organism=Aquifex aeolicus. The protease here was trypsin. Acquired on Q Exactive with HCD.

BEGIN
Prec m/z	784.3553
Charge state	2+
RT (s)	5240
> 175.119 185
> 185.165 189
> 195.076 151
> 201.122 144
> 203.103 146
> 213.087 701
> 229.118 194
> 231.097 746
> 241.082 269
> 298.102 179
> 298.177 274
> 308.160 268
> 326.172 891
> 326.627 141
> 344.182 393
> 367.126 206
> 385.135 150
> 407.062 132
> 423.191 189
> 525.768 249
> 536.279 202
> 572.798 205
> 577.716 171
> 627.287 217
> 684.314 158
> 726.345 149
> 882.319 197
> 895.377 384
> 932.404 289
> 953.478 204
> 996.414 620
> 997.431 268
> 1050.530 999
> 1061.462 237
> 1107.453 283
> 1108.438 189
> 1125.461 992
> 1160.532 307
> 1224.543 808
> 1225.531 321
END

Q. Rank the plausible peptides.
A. ETIVETDDELM[+15.9949]EK
Conf.: 99%

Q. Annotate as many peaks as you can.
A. y3 at 423.191; y4 at 536.279; y7 at 895.377; y8 at 996.414; y9 at 1125.461; y10 at 1224.543; b2 at 231.097; b3 at 344.182; y9-CH4SO at 1061.462; y9-H2O at 1107.453; y9-NH3 at 1108.438; y10-CH4SO at 1160.532; b2-H2O at 213.087; b3-H2O at 326.172; a2 at 203.103; int(VE-CO) at 201.122; int(VE) at 229.118